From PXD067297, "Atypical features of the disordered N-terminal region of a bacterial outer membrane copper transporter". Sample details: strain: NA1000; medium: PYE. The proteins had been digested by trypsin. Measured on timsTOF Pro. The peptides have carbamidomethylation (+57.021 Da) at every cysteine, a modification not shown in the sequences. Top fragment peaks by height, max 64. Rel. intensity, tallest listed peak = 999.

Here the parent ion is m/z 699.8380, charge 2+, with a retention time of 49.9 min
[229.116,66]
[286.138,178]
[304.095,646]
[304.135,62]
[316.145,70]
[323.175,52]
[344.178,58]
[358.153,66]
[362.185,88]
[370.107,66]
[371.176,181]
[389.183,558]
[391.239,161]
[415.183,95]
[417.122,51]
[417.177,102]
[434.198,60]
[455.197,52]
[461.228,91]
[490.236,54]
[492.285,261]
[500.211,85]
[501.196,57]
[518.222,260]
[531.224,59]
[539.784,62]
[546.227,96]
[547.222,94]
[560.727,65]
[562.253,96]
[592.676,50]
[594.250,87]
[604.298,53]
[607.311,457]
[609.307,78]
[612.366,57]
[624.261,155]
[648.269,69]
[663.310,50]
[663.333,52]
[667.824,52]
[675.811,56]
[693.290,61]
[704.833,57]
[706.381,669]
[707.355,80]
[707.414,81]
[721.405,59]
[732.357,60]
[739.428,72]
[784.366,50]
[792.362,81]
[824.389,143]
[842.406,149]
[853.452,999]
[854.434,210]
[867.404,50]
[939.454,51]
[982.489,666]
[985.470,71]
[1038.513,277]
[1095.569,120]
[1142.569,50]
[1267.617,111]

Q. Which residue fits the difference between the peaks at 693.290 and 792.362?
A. They sit 99.072 apart, and that matches valine (V) (residue mass 99.068).

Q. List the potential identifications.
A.
* MGDLQ[Deamidated]FVDTMIK (almost certain, 99%)

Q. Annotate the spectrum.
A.
y3+ 391.239
y4+ 492.285
y5+ 607.311
y6+ 706.381
y7+ 853.452
y8+ 982.489
y9+ 1095.569
y11+ 1267.617
b3+ 304.095
b4+ 417.177
b5+ 546.227
b6+ 693.290
b7+ 792.362
y9-NH3++ 539.784
a4+ 389.183
internal DL 229.116
internal GDL 286.138
internal GDLQ[Deamidated] 415.183